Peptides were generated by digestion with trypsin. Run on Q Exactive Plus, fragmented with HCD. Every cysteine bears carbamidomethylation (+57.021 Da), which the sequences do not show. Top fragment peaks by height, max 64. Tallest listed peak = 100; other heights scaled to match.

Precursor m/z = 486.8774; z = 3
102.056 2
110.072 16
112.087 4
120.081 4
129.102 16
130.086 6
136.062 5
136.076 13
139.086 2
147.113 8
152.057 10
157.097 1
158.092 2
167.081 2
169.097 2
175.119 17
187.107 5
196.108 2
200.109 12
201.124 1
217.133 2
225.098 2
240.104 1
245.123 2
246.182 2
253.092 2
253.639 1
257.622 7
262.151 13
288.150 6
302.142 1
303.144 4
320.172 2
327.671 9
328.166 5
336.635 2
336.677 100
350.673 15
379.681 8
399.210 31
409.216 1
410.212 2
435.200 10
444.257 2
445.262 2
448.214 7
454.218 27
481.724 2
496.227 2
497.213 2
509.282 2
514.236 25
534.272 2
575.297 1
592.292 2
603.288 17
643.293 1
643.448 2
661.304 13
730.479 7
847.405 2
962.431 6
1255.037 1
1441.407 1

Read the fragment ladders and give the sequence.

The neutral mass of the precursor (m/z 486.8774, 3+) is 1457.610 Da.

Stepping through the y ions from the C-terminus, beginning from water plus a proton (19.018):
y1 175.119: +156.101 = R
y2 262.151: +87.032 = S
y3 399.210: +137.059 = H
y4 514.236: +115.026 = D
y5 661.304: +147.068 = F
From: last y ion; to: whole peptide (MH+); difference: 797.31 = an unassigned stretch

b series, read from the N-terminus, beginning at a proton (1.007):
b2 320.172: +319.165 = perhaps R + Y (order unknown)
b3 435.200: +115.028 = D
b4 534.272: +99.072 = V

The complement of y 661.304 lies 264.05 from b 534.272: an unassigned stretch

These steps get as far as {319.165}DV{264.05}FDHSR, leaving the gaps open.

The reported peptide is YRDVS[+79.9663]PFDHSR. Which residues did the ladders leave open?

- YR: calculated 319.164, observed 319.165
- S[+79.9663]P: calculated 264.051, observed 264.05
Total: 1457.609 Da calculated, 1457.610 Da from the precursor.

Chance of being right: 99%
What each peak is:
y3	399.210
precursor-H3PO4+++	454.218
y4	514.236
y1	175.119
b5-H3PO4	603.288
imm. H	110.072
b6-H3PO4++	350.673
y5	661.304
imm. Y	136.076
y2	262.151
y3++	200.109
b3	435.200
y6++	379.681
y4++	257.622
b8-H3PO4	962.431
imm. R-NH3	112.087
imm. F	120.081
b2-NH3	303.144
y2-NH3	245.123
internal HS	225.098
b2	320.172
internal DH	253.092
y4-H2O	496.227
y4-NH3	497.213
y1-NH3	158.092
b8-H3PO4++	481.724
b7-H3PO4	847.405
b4	534.272
y5-H2O	643.293